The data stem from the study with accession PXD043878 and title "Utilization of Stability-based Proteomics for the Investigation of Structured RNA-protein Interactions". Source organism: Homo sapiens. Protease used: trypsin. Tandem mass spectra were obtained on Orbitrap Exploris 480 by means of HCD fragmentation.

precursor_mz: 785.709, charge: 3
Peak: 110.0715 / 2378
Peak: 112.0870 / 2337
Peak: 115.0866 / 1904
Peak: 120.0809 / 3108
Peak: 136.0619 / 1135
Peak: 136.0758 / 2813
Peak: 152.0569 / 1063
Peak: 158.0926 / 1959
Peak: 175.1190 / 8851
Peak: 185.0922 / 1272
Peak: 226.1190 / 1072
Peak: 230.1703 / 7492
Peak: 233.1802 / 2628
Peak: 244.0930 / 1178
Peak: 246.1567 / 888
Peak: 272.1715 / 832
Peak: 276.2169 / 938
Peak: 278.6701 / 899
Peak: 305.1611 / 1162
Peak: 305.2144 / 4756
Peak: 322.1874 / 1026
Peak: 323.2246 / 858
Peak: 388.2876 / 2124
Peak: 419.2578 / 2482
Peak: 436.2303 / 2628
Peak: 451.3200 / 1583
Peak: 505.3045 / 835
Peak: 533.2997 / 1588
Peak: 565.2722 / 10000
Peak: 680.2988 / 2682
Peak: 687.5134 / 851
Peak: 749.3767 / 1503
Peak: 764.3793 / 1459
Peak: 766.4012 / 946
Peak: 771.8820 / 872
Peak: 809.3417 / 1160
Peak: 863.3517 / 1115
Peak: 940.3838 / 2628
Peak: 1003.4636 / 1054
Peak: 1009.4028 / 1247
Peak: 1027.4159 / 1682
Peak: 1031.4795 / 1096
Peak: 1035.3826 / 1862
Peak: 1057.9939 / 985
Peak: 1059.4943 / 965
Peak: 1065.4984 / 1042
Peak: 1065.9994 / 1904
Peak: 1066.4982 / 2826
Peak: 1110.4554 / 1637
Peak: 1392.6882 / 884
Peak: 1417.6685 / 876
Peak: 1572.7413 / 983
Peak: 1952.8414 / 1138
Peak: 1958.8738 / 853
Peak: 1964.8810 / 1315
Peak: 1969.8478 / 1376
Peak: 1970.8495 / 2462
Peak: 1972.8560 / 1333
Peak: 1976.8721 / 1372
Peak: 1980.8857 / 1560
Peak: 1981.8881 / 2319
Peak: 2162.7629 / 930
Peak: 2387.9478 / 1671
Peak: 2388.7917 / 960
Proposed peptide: (tmtpro)-NNSEK(tmtpro)M(ox)SMEDENFR
Confidence: confident, 99%
Mods: a TMTpro tag on the N-terminus, a TMTpro tag on K5 and oxidation on M6; Matched intensity: 45%; Backbone bonds with an ion: 11 of 13; Order not fixed by the main ion series: S3-E4, K5-M6
Annotation: y1 = 175.1190, y2 = 322.1874, y3 = 436.2303, y4 = 565.2722, y5 = 680.2988, y6 = 809.3417, y7 = 940.3838, y8 = 1027.4159, b1 = 419.2578, b2 = 533.2997, b4 = 749.3767, y1-NH3 = 158.0926, y2-NH3 = 305.1611, y8-H2O = 1009.4028, y9-CH4SO = 1110.4554, a2 = 505.3045, precursor-CH4SO+++ = 764.3793, immonium R-NH3 = 112.0870, immonium F = 120.0809, tag ion = 305.2144